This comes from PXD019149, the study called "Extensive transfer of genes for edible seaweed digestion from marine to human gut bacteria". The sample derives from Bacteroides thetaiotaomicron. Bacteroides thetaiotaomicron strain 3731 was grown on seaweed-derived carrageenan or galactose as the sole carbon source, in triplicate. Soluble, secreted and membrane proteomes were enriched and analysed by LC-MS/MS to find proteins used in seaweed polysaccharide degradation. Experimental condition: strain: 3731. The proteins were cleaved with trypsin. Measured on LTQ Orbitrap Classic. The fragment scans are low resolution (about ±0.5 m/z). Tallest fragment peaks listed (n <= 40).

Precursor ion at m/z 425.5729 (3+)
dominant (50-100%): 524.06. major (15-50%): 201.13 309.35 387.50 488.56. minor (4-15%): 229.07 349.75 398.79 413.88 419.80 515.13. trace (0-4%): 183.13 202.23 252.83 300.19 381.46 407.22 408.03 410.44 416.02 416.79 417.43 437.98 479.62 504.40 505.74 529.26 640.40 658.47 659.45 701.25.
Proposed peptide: DLATKELSNKR - confident
Intensity explained: 82% | Bond coverage: 6 of 10 | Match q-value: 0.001 | Source protein: Phosphoenolpyruvate carboxykinase (ATP) (pckA, Q8A414) | Location: 100-110 | Order not fixed by the main ion series: K5-E6, S8-R11
Assigned peaks: 504.40 [y4]; 309.35 [y5²⁺]; 437.98 [y7²⁺]; 488.56 [y8²⁺]; 524.06 [y9²⁺]; 349.75 [y9³⁺]; 387.50 [y10³⁺]; 229.07 [b2]; 300.19 [b3]; 658.47 [b6]; 515.13 [y9-H2O²⁺]; 201.13 [a2 or b4²⁺]; 419.80 [p-H2O³⁺]; 659.45 [b6 13C]